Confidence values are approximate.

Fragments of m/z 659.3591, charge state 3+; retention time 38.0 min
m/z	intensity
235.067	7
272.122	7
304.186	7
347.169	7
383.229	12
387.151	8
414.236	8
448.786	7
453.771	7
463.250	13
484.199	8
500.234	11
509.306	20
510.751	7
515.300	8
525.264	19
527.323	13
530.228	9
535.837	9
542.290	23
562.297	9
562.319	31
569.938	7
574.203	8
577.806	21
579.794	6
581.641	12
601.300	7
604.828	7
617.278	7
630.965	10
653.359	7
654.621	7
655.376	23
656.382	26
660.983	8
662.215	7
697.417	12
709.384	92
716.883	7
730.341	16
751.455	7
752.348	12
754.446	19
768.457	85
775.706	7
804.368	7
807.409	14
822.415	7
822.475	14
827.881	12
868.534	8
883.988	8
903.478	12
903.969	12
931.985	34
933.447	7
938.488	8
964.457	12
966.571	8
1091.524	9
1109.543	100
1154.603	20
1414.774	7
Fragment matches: y4 (463.25) | y5 +V (562.32) | y6 +F (709.38) | y7 +L (822.48) | y10 +GDD (1109.54) | y16++ (903.48) | y17++ +G (931.99) | b4 (414.24) | b5 +I (527.32) | b6 +Q (655.38) | b7 +L (768.46) | b11 (1154.60) | b11++ (577.81) | b13 +LF (1414.77) | y10-H2O (1091.52) | y13-NH3++ (716.88) | b5-H2O (509.31) | b9-H2O++ (453.77) | parent-H2O+++ (653.36) | internal VGD (272.12) | internal VGDD (387.15)
First choice: LGDKIQLVGDDLFVTNTK
Reliability: confident, 99%
Elemental formula: C88H146N22O29
Calculated monoisotopic mass: 1975.0626 Da
Matched intensity: 56%
Cleavages seen: 11 of 17
Protein: Enolase (eno, P0A6Q1)
Location: 308-325
Protein's organism: Escherichia coli
Observed mass: 1975.055 Da
Specificity: one end was not made by the enzyme
Order not fixed by the main ion series: D3-K4, G9-D11, T15-K18

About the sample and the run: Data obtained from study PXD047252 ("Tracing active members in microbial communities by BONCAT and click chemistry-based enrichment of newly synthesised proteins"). Species listed for the study: Saccharomyces cerevisiae and Escherichia coli str. K-12 substr. W3110. The study develops a workflow to enrich newly synthesised proteins labelled by BONCAT (azidohomoalanine) using click chemistry and streptavidin affinity capture for metaproteomics. It was tested on a mixture of AHA-labelled E. coli shifted from glucose to lactose and unlabelled yeast. It was then applied to a laboratory biogas reactor community shifted from glucose to ethanol. Conditions of this sample: extract: newly synthesised protein eluate (amino acid-blocked streptavidin beads). Digested with trypsin. Instrument used: Bruker Daltonics timsTOF series.